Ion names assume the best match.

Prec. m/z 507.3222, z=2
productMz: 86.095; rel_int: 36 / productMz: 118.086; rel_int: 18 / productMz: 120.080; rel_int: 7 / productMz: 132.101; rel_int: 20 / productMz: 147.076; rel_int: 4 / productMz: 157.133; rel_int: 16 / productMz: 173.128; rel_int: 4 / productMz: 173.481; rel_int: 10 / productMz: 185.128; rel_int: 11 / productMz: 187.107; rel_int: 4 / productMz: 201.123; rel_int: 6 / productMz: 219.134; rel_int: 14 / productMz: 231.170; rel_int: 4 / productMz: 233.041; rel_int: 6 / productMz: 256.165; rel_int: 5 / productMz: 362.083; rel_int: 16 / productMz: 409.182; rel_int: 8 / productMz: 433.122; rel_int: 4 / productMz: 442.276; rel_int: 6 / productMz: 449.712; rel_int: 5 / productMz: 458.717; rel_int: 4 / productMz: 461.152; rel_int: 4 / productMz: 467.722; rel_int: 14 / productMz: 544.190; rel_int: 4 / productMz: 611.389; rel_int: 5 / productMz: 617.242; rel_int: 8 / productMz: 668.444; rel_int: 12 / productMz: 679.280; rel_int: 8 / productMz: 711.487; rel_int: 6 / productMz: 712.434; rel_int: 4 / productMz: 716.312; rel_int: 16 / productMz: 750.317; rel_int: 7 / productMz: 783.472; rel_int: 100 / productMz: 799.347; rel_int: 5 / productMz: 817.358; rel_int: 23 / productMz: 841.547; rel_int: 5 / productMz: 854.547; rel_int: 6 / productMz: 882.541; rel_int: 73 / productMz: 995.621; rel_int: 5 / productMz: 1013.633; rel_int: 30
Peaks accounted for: 132.101 is y1 +L; 231.170 is y2 +V; 841.547 is y7; 442.276 is b4; 668.444 is b6 +LL; 783.472 is b7 +D; 882.541 is b8 +V; 854.547 is a8; 1013.633 is prec; 86.095 is Imm-L/I
Possible peptides:
1. ATIRLLDVL (firm, 99%)
Mods: none
Formula: C46H84N12O13
Monoisotopic mass: 1012.6281 Da
Explained intensity: 54%
Bond coverage: 5 of 8
Protein: Ataxin-10 (ATXN10, Q9UBB4)
Protein's organism: Homo sapiens

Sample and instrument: The biological source of the sample is Homo sapiens. The sample: run type: fraction series; strain: SK-N-MC expressing HLA-A*02:01; material: cells; health: Ewing sarcoma; treatment: untreated; extract: HLA class I peptides (bb7.2 immunoprecipitation); fraction: 9. No digest: the peptides were measured without adding a protease. Acquisition was done on Orbitrap Fusion.